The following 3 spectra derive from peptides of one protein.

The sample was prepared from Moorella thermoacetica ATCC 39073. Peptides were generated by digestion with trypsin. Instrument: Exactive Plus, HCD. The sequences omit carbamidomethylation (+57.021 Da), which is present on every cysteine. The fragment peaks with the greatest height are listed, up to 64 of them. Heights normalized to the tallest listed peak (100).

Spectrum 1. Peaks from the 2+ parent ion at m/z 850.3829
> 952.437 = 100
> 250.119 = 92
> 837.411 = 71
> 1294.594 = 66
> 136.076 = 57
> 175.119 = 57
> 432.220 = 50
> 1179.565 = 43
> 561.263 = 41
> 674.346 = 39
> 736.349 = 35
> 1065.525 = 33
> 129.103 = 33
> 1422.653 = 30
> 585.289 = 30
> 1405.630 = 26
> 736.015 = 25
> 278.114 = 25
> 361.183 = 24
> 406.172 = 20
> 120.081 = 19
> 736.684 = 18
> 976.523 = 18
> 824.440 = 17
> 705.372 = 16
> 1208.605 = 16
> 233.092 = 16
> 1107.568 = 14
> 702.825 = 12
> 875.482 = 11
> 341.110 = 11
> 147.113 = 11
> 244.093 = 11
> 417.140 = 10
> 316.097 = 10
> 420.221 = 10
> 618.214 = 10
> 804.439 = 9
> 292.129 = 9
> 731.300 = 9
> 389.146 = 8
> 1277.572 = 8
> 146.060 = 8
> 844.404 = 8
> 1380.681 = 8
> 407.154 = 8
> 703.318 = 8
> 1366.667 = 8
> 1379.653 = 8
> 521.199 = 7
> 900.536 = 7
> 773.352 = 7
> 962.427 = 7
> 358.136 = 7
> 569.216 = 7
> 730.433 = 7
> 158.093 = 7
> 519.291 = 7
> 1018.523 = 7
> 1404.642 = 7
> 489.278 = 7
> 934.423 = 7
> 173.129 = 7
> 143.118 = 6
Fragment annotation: 175.119 -> y1, 361.183 -> y3, 432.220 -> y4, 561.263 -> y5, 674.346 -> y6, 837.411 -> y7, 952.437 -> y8, 1065.525 -> y9, 1179.565 -> y10, 1294.594 -> y11, 1422.653 -> y12, 278.114 -> b2, 406.172 -> b3, 521.199 -> b4, 158.093 -> y1-NH3, 934.423 -> y8-H2O, 1277.572 -> y11-NH3, 1404.642 -> y12-H2O, 1405.630 -> y12-NH3, 702.825 -> y12-H2O²⁺, 703.318 -> y12-NH3²⁺, 389.146 -> b3-NH3, 618.214 -> b5-NH3, 731.300 -> b6-NH3, 250.119 -> a2, 244.093 -> int QD, 292.129 -> int YQ, 358.136 -> int QDN, 407.154 -> int YQD, 136.076 -> immonium Y
Peptide call: NYQDNLDYLEAGER (confidence 99%)

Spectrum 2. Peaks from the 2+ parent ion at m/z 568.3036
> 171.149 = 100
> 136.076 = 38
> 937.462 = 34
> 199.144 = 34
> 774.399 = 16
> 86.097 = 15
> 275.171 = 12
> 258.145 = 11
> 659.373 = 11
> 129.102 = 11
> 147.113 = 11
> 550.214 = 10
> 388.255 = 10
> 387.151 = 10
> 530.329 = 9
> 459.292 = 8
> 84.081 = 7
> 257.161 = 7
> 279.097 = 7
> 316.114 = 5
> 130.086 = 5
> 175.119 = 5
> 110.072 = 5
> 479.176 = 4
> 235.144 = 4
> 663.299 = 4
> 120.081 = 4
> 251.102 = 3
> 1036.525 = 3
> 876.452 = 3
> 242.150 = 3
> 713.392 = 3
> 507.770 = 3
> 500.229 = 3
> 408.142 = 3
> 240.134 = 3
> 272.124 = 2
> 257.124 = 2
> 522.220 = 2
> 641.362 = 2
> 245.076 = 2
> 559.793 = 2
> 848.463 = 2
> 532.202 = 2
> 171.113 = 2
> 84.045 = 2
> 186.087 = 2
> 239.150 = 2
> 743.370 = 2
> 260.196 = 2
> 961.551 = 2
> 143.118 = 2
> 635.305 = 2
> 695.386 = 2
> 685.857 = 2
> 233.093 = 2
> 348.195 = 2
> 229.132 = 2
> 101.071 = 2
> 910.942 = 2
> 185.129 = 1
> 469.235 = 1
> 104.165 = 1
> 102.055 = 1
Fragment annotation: 147.113 -> y1, 275.171 -> y2, 388.255 -> y3, 459.292 -> y4, 530.329 -> y5, 659.373 -> y6, 774.399 -> y7, 937.462 -> y8, 469.235 -> y8²⁺, 1036.525 -> y9, 199.144 -> b2, 129.102 -> y1-H2O, 130.086 -> y1-NH3, 257.161 -> y2-H2O, 258.145 -> y2-NH3, 641.362 -> y6-H2O, 171.149 -> a2, 559.793 -> prec-NH3²⁺, 185.129 -> int AI, 242.150 -> int IQ, 245.076 -> int DE, 251.102 -> int YD-CO, 272.124 -> int EAA, 279.097 -> int YD, 316.114 -> int DEA, 387.151 -> int DEAA, 408.142 -> int YDE, 479.176 -> int YDEA, 84.045 -> immonium E-H2O, 84.081 -> immonium K-NH3, 86.097 -> immonium L/I, 101.071 -> immonium Q, 102.055 -> immonium E, 136.076 -> immonium Y
Peptide call: VVYDEAAIQK (confidence 99%)

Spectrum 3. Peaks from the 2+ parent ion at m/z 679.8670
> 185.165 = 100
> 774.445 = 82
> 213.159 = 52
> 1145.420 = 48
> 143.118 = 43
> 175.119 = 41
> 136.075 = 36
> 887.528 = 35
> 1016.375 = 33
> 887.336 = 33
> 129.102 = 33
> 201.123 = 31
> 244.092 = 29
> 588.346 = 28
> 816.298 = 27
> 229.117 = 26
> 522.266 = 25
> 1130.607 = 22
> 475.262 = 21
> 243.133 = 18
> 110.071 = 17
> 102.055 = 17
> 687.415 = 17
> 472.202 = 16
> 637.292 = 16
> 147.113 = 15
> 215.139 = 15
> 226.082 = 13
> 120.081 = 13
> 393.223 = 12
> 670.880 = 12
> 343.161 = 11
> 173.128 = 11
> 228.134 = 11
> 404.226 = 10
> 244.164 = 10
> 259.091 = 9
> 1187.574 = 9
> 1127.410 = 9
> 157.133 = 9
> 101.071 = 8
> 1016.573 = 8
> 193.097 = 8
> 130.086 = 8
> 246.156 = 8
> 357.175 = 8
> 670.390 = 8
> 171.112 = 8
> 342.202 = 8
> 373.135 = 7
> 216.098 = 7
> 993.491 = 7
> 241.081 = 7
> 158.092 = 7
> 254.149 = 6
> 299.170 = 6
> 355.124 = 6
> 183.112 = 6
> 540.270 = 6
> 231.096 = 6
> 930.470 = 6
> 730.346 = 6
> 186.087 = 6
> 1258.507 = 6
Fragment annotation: 175.119 -> y1, 404.226 -> y3, 475.262 -> y4, 588.346 -> y5, 687.415 -> y6, 774.445 -> y7, 887.528 -> y8, 1016.573 -> y9, 1130.607 -> y10, 229.117 -> b2, 343.161 -> b3, 472.202 -> b4, 158.092 -> y1-NH3, 670.390 -> y6-NH3, 201.123 -> a2, 355.124 -> int ENE-H2O, 357.175 -> int NEI, 373.135 -> int ENE, 101.071 -> immonium Q, 102.055 -> immonium E
Peptide call: VENEISVLATQR (confidence 99%)

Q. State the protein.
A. AAA+ ATPase domain-containing protein (Moth_0638, Q2RKS3).

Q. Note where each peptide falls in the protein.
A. VVYDEAAIQK (892-901), VENEISVLATQR (1036-1047), NYQDNLDYLEAGER (1104-1117).

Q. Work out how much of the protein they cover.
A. They cover 3% of the protein, 36 of its 1203 residues.